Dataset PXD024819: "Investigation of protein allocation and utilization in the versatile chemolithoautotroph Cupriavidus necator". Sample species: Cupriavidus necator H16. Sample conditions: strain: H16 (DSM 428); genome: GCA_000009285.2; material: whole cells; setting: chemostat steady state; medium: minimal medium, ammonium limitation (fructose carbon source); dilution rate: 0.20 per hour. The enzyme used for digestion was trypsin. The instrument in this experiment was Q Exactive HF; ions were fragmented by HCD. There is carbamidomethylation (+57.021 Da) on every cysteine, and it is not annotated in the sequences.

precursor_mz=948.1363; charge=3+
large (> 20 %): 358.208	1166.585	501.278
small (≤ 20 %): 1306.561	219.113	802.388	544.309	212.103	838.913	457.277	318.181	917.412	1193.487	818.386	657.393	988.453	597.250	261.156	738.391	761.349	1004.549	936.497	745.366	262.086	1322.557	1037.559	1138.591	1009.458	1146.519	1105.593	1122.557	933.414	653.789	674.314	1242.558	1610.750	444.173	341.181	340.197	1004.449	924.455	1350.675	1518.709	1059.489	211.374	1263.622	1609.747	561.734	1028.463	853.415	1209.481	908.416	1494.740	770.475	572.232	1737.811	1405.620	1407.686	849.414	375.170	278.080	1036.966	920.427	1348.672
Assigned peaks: {"int. PN": 212.103, "b2": 219.113, "y2": 261.156, "b3": 318.181, "y3-18": 340.197, "y3-17": 341.181, "y3": 358.208, "int. PSGSD": 444.173, "y4": 457.277, "y5": 544.309, "int. PSGSDQ": 572.232, "y6": 657.393, "y7": 770.475, "y16^2": 838.913, "b8": 936.497, "y9": 1004.549, "b19^2": 1036.966, "y10": 1105.593, "a10": 1138.591, "b10": 1166.585, "y12": 1348.672, "b12": 1350.675, "b13": 1407.686, "b15": 1609.747, "b15 iso1": 1610.750, "b16": 1737.811}
ID: FAVIGRYETEPSGSDQTSM[+15.9949]ILSVPNK [0.99]
Chemical formula: C123H196N32O43S; Calculated mass: 2841.3855 Da; Precursor error: +0.6 ppm; Explained intensity: 56%; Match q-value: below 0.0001; Species: Cupriavidus necator; Observed mass: 2841.387 Da; Stretches of unproven order: F1-A2, I4-E8, T9-E10, P11-S12, S18-M19, N25-K26